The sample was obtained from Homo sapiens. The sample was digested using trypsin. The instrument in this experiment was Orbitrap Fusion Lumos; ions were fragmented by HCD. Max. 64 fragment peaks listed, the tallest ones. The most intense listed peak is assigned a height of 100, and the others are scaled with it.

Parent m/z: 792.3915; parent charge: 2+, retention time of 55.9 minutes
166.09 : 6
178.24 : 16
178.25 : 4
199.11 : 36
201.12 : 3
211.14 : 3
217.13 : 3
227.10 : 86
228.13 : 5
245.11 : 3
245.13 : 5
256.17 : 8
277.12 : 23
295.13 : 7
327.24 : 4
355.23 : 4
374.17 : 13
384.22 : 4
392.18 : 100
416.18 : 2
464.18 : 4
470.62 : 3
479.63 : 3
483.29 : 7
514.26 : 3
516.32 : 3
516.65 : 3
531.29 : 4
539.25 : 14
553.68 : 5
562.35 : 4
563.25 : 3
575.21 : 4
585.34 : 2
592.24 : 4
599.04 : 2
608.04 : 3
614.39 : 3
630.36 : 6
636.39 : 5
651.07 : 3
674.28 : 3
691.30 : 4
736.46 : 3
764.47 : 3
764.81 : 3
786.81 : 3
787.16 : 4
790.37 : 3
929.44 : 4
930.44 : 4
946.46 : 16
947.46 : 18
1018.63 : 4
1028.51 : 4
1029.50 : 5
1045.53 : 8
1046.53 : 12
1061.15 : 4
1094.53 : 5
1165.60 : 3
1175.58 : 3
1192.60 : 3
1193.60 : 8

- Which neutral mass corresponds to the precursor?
  Take the m/z, subtract 1.00728, multiply what remains by 2, and you get 1582.768 Da.

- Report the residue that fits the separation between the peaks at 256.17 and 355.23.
  Observed 99.06, residue mass 99.07, matched to valine (V).

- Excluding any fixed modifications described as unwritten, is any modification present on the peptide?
  Negative.

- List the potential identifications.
  1. VGVVQFSNDVFPEF | 0.99

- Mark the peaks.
  166.09 [y1], 199.11 [int. PE-CO], 217.13 [int. FP-CO], 227.10 [int. PE], 228.13 [int. VQ], 245.13 [int. FP], 256.17 [b3], 277.12 [y2-H2O], 295.13 [y2], 327.24 [a4], 355.23 [b4], 374.17 [y3-H2O], 384.22 [int. GVVQ], 392.18 [y3], 416.18 [int. SNDV], 464.18 [int. FSND], 483.29 [b5], 539.25 [y4], 630.36 [b6], 946.46 [b9], 947.46 [b9 isotope], 1045.53 [b10], 1192.60 [b11]